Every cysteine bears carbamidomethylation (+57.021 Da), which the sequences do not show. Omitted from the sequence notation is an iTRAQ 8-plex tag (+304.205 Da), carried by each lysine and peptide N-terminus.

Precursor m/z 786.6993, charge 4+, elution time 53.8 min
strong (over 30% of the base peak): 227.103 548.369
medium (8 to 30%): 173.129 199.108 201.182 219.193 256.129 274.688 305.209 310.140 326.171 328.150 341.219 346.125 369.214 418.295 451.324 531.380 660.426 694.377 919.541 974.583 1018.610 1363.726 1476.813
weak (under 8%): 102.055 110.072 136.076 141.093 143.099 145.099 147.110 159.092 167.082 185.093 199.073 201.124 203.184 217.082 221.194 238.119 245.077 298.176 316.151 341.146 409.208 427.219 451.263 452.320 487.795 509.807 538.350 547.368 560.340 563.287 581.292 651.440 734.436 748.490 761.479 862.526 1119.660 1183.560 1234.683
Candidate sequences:
1) LLETTGVTDELPEVPSAIPETVPK | probable, 90%
Precursor mass error: +6.6 ppm; Bonds covered: 15 of 23; Protein: Charged multivesicular body protein 4b (C7M84_000947, A0A3R7PXM5); Position in protein: 176-199; Species: Penaeus vannamei; Neutral mass: 3142.768 Da; Residues whose order the peaks leave open: P12-I18, P19-E20, T21-V22
Annotated peaks: 451.324 y1; 548.369 y2; 274.688 y2++; 748.490 y4; 974.583 y6; 487.795 y6++; 418.295 b1; 531.380 b2; 660.426 b3; 761.479 b4; 862.526 b5; 919.541 b6; 1018.610 b7; 1119.660 b8; 1234.683 b9; 1363.726 b10; 1476.813 b11; 167.082 int. PS-H2O; 173.129 int. VT-CO; 185.093 int. PS; 199.073 int. TD-H2O; 199.108 int. PE-CO; 201.124 int. VT; 217.082 int. TD; 227.103 int. PE; 238.119 int. PSA-H2O; 245.077 int. DE; 256.129 int. PSA; 298.176 int. TVP; 310.140 int. PET-H2O; 316.151 int. VTD; 326.171 int. PEV; 328.150 int. PET; 346.125 int. TDE; 369.214 int. PSAI; 427.219 int. PETV; 581.292 int. PEVPSA; 102.055 imm E

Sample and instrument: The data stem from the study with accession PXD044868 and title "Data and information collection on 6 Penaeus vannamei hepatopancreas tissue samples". The analysed material came from Penaeus vannamei. Conditions of this sample: material: hepatopancreas; treatment: white spot syndrome virus infection; time: 12 h post infection. The digest was prepared with trypsin. The peptides were measured on Q Exactive HF.